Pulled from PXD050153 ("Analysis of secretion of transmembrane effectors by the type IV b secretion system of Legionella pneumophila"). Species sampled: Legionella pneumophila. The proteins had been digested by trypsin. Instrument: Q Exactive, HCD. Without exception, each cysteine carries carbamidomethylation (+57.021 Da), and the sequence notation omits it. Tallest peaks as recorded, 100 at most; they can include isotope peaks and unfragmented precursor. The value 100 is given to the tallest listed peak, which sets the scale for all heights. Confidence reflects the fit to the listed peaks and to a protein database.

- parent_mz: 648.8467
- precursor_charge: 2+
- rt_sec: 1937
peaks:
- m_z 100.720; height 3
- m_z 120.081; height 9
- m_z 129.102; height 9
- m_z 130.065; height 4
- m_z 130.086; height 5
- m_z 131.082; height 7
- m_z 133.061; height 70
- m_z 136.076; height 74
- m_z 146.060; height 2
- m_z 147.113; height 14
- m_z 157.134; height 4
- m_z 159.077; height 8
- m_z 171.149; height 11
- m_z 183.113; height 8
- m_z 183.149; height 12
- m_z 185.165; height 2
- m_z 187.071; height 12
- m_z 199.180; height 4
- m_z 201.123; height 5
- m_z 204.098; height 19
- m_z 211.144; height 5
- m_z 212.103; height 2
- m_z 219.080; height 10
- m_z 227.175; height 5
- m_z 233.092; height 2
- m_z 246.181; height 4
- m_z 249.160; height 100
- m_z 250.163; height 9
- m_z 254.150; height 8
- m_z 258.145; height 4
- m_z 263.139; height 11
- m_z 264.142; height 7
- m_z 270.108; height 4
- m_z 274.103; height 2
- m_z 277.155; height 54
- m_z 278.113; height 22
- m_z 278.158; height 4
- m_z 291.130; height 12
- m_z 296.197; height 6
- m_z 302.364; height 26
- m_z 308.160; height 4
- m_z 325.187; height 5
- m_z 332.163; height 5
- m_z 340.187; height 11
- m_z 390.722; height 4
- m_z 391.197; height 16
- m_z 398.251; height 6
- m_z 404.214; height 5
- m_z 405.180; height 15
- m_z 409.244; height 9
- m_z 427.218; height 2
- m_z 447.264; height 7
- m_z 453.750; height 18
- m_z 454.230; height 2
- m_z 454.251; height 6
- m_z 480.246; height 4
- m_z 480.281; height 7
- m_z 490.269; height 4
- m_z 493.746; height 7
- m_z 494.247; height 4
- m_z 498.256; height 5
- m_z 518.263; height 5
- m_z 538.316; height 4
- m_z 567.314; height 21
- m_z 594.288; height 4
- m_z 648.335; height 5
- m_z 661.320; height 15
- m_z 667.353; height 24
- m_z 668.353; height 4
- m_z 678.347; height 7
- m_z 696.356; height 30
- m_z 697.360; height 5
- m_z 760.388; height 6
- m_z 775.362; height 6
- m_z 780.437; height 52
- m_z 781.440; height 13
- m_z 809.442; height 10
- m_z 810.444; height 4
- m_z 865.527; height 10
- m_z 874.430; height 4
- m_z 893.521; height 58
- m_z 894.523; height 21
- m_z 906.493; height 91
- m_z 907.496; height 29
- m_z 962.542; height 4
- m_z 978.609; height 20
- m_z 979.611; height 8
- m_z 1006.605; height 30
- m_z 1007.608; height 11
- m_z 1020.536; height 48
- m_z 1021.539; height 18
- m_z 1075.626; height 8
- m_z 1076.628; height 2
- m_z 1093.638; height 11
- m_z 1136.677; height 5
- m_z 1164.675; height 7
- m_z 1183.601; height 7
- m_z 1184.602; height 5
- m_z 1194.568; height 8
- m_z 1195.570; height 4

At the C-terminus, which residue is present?
That is lysine (K).

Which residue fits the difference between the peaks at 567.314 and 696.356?
The two peaks differ by 129.042; this matches glutamate (E), residue mass 129.043.

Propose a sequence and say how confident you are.
IYNPIESAYVK (high)

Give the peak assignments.
a2 = 249.160, y8 = 906.493, Imm-Y = 136.076, b2 = 277.155, y9 = 1020.536, y6 = 696.356, y8 isotope = 907.496, internal YN = 278.113, y5 = 567.314, y9 isotope = 1021.539, y8²⁺ = 453.750, b3 = 391.197, internal PIESAY = 661.320, y1 = 147.113, internal PI-CO = 183.149, internal YV = 263.139, internal PIE = 340.187, y7 = 809.442, y3 = 409.244, y1-H2O = 129.102, a2 isotope = 250.163, internal SA = 159.077, internal SA-CO = 131.082, y4 = 480.281, y6-H2O = 678.347, y10 = 1183.601, y8²⁺ isotope = 454.251, y6 isotope = 697.360, y10 isotope = 1184.602, internal NPI = 325.187, internal PIESA = 498.256, internal PI = 211.144, y1-NH3 = 130.086, y2 = 246.181, y7 isotope = 810.444, b2 isotope = 278.158, internal NP = 212.103, internal PIES = 427.218, internal NPIE = 454.230

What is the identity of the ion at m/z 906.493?
The signal at m/z 906.493 is annotated y8: the last 8 residues (PIESAYVK), charge 1+.

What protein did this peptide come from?
Efflux pump membrane transporter (JBJ86_00030, A0AAN5PCV6), residues 528 to 538 (shared; other genes: 2).

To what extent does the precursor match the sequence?
Since the calculated m/z is 648.8454, the error works out to +2.1 ppm.